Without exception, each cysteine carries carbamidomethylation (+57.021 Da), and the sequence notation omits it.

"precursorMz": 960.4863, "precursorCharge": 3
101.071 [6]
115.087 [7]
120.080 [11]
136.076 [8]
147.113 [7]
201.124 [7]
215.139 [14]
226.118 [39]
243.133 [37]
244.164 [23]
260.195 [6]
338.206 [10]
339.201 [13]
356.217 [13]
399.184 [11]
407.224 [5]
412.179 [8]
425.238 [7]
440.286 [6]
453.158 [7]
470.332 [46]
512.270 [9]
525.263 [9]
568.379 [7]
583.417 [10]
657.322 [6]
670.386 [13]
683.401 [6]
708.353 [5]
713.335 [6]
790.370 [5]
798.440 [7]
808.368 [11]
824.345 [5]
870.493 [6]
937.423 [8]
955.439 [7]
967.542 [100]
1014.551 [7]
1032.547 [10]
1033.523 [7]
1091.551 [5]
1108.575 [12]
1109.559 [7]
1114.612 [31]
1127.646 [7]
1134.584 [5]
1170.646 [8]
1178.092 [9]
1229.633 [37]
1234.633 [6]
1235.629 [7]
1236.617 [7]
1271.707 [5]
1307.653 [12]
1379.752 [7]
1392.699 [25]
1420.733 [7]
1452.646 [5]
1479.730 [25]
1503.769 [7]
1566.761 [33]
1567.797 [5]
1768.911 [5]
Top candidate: ADPQLSSAEVLNSFLAQFYDDKPVPK (prob. 0.99)
PTMs: none; Elemental formula: C131H199N31O42; Calculated mass: 2878.4389 Da; Precursor neutral mass: 2878.437 Da
Annotated peaks: immonium Q = 101.071; immonium F = 120.080; immonium Y = 136.076; y1 = 147.113; y2 = 244.164; internal PQL = 339.201; b4 = 412.179; y4 = 440.286; b5 = 525.263; y5 = 568.379; y6 = 683.401; y7 = 798.440; y9-NH3 = 1091.551; y9 = 1108.575; y20 2+ = 1134.584; y21 2+ = 1178.092; y22 2+ = 1234.633; y10 = 1236.617; y11 = 1307.653; y12 = 1420.733; y13 = 1567.797; y15 = 1768.911

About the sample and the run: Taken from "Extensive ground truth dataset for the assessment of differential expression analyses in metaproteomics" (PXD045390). Proteolysis: trypsin. Spectra were recorded on Orbitrap Exploris 480 using HCD fragmentation.